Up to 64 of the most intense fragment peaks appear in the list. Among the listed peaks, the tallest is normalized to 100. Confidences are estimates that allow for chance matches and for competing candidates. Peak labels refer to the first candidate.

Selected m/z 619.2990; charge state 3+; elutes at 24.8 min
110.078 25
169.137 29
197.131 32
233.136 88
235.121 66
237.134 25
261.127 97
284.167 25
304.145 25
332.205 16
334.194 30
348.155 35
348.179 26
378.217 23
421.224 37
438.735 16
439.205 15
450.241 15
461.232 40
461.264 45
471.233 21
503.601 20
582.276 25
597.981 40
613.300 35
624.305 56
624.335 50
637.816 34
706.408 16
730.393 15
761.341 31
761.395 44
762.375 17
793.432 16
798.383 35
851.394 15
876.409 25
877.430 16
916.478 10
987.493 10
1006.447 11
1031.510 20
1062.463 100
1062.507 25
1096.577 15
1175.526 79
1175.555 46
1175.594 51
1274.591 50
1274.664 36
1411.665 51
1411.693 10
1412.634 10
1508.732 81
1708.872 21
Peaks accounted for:
461.232	y4
624.305	y5 +Y
761.395	y6 +H
876.409	y7 +D
1062.463	y9 +GE
1175.555	y10 +L
1274.591	y11 +V
637.816	y11(2+)
1411.665	y12 +H
1508.732	y13 +P
798.383	y14(2+) +S
1708.872	y15 +L
261.127	b2 +M[+15.9949]L
348.155	b3 +S
582.276	b5 +PH
304.145	y5-17(2+)
197.131	b2-64
1031.510	b10-64
233.136	a2
613.300	parent-18(3+)
235.121	PH internal
237.134	HV internal
334.194	PHV internal
421.224	SPHV internal
Sequence: M[+15.9949]LSPHVLGEDHYNTAR
Probability correct: 99%
Could also be: none in contention
Mods: oxidation on M1; Chemical formula: C79H122N24O26S; Monoisotopic mass: 1854.8683 Da; Explained intensity: 59%; Bond coverage: 11 of 15; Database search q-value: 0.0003; Order not shown by the fragments: G8-E9, N13-R16

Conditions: The study's record names Arabidopsis thaliana and Zea mays. Protein digestion was performed with trypsin. Instrument for these spectra: TripleTOF 5600.